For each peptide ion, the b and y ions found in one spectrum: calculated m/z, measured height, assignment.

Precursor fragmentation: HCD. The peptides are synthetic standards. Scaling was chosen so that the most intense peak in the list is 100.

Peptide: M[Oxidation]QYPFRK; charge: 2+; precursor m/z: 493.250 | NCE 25
147.1128	4	y1
274.1712	1	y4²⁺
276.1013	47	b2
303.2139	4	y2
355.7029	4	y5²⁺
419.7321	2	y6²⁺
420.1971	4	b6²⁺
439.1646	43	b3
450.2823	3	y3
536.2173	1	b4
547.3351	100	y4
710.3984	68	y5
838.4570	8	y6
839.3868	4	b6

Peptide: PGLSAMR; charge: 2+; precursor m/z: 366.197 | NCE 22
155.0815	31	b2
175.1190	12	y1
268.1656	10	b3
377.1966	3	y3
464.2286	45	y4
577.3126	34	y5
634.3341	100	y6

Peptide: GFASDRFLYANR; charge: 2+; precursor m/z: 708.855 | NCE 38
175.1190	87	y1
205.0972	100	b2
276.1343	22	b3
289.1619	12	y2
360.1990	28	y3
363.1663	3	b4
447.7271	2	b8²⁺
470.2616	86	y7²⁺
478.1932	2	b5
523.2623	46	y4
527.7751	5	y8²⁺
571.2911	5	y9²⁺
606.8096	7	y10²⁺
634.2944	22	b6
636.3464	43	y5
680.3439	3	y11²⁺
781.3628	11	b7
783.4148	58	y6
894.4468	27	b8
1057.5101	20	b9
1128.5472	12	b10
1242.5902	17	b11

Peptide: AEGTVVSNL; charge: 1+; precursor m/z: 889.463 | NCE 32
201.0870	52	b2
246.1448	40	y2
258.1085	45	b3
333.1768	35	y3
359.1561	92	b4
432.2453	30	y4
458.2245	100	b5
531.3137	5	y5
557.2930	31	b6
644.3250	12	b7

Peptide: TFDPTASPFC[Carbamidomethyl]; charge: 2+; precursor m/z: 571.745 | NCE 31
179.0485	100	y1
249.1234	13	b2
326.1169	33	y2
364.1503	13	b3
423.1697	73	y3
510.2017	30	y4
633.2878	15	b6
720.3199	14	b7

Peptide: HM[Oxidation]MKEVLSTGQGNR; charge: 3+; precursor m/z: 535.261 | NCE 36
175.1190	23	y1
285.1016	14	b2
337.1435	5	b5²⁺
346.1833	10	y3
386.6777	8	b6²⁺
443.2197	3	b7²⁺
474.2419	5	y4
531.2634	51	y5
632.3110	40	y6
673.2796	10	b5
719.3431	100	y7
772.3480	8	b6
832.4272	33	y8
885.4321	4	b7
931.4955	8	y9

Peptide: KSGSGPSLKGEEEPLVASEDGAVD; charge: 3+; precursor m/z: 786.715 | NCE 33
134.0448	5	y1
216.1343	3	b2
233.1132	57	y2
273.1557	1	b3
304.1503	2	y3
360.1878	4	b4
361.1718	1	y4
417.2092	4	b5
514.7722	2	b11²⁺
579.2935	5	b12²⁺
601.2940	5	b7
643.8148	37	b13²⁺
692.3412	20	b14²⁺
714.3781	22	b8
748.8832	100	b15²⁺
798.4174	93	b16²⁺
833.9360	56	b17²⁺
842.4730	8	b9
877.4520	14	b18²⁺
899.4945	3	b10
941.9733	4	b19²⁺
999.4868	6	b20²⁺
999.9788	4	y20²⁺
1027.9974	20	b21²⁺
1063.5160	18	b22²⁺
1072.5157	2	y11
1157.5797	4	b12
1286.6223	16	b13
1496.7592	4	b15
1595.8275	3	b16
1666.8646	2	b17

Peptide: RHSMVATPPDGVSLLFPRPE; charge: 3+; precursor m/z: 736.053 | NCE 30
245.1132	8	y2
256.6235	2	b4²⁺
294.1673	2	b2
306.1577	5	b5²⁺
323.1714	2	y5²⁺
341.6763	5	b6²⁺
381.1993	1	b3
392.2001	5	b7²⁺
401.2143	6	y3
440.7265	5	b8²⁺
489.2529	1	b9²⁺
498.2671	64	y4
512.2398	10	b4
546.7664	3	b10²⁺
575.2771	15	b11²⁺
611.3082	18	b5
624.8113	8	b12²⁺
645.3355	78	y5
663.8563	5	y12²⁺
668.3273	10	b13²⁺
682.3453	27	b6
712.3826	97	y13²⁺
724.8694	2	b14²⁺
758.4196	62	y6
781.4114	3	b15²⁺
783.3930	100	b7
871.5036	21	y7
880.4458	1	b8
958.5356	53	y8
981.5225	1	b18²⁺
1057.6040	3	y9
1092.5255	7	b10
1114.6255	12	y10
1149.5470	12	b11
1229.6525	7	y11
1248.6154	4	b12
1326.7052	21	y12
1335.6473	3	b13
1423.7579	6	y13
1448.7314	1	b14

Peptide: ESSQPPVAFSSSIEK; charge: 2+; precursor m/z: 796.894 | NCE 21
147.1128	1	y1
217.0819	5	b2
276.1554	2	y2
304.1139	2	b3
432.1725	17	b4
529.2253	2	b5
532.7848	1	y10²⁺
563.3035	1	y5
581.3112	100	y11²⁺
645.3405	2	y12²⁺
650.3356	7	y6
688.8564	3	y13²⁺
725.3464	3	b7
732.3724	1	y14²⁺
797.4039	95	y7
868.4411	14	y8
943.4520	1	b9
967.5095	1	y9
1064.5623	13	y10
1161.6150	80	y11
1289.6736	1	y12
1317.6321	1	b13

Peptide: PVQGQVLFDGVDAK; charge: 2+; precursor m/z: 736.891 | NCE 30
147.1128	31	y1
197.1284	91	b2
218.1499	62	y2
325.1870	93	b3
333.1768	39	y3
382.2085	21	b4
432.2453	7	y4
489.2667	65	y5
510.2671	44	b5
604.2937	37	y6
609.3355	41	b6
638.8303	11	y12²⁺
722.4196	18	b7
751.3621	86	y7
864.4462	100	y8
963.5146	63	y9
984.5149	15	b9
1091.5731	20	y10
1148.5946	94	y11
1255.6317	8	b12
1276.6532	52	y12
1375.7216	11	y13

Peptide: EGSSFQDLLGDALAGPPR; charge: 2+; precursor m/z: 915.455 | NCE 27
369.2245	20	y3
426.2459	34	y4
497.2831	20	y5
610.3671	8	y6
681.4042	19	y7
751.2893	12	b7
796.4312	16	y8
853.4526	100	y9
864.3734	8	b8
966.5367	49	y10
977.4575	6	b9
1079.6207	22	y11
1194.6477	43	y12
1322.7063	27	y13
1469.7747	9	y14

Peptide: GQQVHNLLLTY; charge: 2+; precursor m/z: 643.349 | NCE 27
182.0812	45	y1
186.0873	7	b2
283.1288	100	y2
314.1459	4	b3
389.2037	8	b7²⁺
396.2129	8	y3
413.2143	2	b4
445.7458	16	b8²⁺
502.2878	7	b9²⁺
550.2732	6	b5
552.8116	12	b10²⁺
664.3162	8	b6
736.4240	1	y6
777.4002	35	b7
890.4843	83	b8
1003.5684	69	b9
1100.6099	1	y9
1104.6160	8	b10